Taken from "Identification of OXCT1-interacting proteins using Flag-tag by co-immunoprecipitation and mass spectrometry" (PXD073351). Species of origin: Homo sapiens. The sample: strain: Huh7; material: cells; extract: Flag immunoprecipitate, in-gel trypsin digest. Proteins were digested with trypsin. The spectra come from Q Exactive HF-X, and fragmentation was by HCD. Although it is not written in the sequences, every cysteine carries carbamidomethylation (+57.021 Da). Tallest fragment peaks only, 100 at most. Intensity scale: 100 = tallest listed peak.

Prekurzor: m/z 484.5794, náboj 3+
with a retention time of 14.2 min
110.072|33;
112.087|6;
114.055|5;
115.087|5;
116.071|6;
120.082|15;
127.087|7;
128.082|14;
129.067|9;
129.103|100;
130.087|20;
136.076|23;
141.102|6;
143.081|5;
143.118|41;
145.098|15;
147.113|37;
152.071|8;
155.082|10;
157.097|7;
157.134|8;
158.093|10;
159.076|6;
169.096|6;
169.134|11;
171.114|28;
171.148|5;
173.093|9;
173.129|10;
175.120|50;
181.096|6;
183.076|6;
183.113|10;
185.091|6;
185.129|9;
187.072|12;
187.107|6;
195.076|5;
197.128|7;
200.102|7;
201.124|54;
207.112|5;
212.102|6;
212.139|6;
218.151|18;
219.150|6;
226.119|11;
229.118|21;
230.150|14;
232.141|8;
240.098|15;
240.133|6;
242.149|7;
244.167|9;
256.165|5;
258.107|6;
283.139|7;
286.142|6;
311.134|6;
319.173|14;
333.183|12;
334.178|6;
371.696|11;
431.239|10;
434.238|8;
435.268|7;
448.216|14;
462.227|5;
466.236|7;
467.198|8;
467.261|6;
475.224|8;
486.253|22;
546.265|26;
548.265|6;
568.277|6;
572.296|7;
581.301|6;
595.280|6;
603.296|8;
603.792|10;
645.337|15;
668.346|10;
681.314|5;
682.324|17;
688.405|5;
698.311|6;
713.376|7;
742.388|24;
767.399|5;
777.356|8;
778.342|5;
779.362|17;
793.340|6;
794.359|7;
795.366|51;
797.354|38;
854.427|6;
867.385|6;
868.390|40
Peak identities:
- y1, 175.12
- y2, 232.14
- y3, 319.17
- y4, 448.22
- y5, 595.28
- y6, 682.32
- y7, 795.37
- b2, 229.12
- y1-NH3, 158.09
- y7-H2O, 777.36
- y7-NH3, 778.34
- y11-H2O++, 603.30
- y11-NH3++, 603.79
- a2, 201.12
- imm(R-NH3), 112.09
- imm(F), 120.08
Top candidate: VEQATKP(+15.99)SFESGR, likely, 75%; alternatively another sequence or form, long shot, 25%